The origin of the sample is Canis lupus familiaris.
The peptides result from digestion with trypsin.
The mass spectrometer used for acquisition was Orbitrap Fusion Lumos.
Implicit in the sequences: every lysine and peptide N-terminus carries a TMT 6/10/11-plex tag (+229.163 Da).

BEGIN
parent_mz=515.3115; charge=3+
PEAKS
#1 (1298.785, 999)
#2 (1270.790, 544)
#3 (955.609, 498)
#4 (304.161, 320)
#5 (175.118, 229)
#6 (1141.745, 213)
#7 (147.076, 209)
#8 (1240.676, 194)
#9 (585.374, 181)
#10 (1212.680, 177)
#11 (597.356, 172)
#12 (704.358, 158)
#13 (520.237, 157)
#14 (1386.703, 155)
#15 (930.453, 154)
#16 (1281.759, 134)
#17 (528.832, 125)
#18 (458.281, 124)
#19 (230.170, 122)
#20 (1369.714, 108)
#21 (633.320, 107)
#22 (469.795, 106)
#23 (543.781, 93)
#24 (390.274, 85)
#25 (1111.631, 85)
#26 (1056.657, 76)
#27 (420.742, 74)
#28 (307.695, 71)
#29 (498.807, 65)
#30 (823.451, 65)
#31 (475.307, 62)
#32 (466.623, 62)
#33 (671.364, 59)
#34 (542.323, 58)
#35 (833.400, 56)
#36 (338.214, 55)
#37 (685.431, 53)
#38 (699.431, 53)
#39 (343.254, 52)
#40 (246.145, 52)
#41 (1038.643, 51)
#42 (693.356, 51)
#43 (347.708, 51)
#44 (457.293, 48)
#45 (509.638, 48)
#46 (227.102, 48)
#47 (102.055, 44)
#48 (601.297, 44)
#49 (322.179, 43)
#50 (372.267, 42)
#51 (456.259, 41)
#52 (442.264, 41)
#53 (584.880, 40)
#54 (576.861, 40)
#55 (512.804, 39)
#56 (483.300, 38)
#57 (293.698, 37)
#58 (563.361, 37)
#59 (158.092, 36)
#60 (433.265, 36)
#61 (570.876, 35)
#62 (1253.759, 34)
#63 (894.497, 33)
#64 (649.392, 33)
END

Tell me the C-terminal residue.
Glutamine (Q).

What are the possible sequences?
RKPDTIEVQ
Confidence in the match: near certain, 99%
Next best: none close

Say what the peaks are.
102.06	imm. E
147.08	y1
230.17	cleaved tag
246.15	y2
372.27	b2 2+
469.80	b4-NH3 2+
509.64	p-NH3 3+
528.83	b5 2+
576.86	b6-NH3 2+
585.37	b6 2+
699.43	b8 2+
955.61	b4
1038.64	b5-H2O
1056.66	b5
1270.79	a7
1281.76	b7-NH3
1298.79	b7

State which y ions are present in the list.
y1 and y2.

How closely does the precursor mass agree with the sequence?
The theoretical m/z is 515.3118, which gives an error of -0.6 ppm.

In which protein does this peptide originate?
Radixin (RDX, A0A8C0S8V3), residues 295 to 303; it is shared, with other genes numbering 2.

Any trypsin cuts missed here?
1, on the C-terminal side of R1.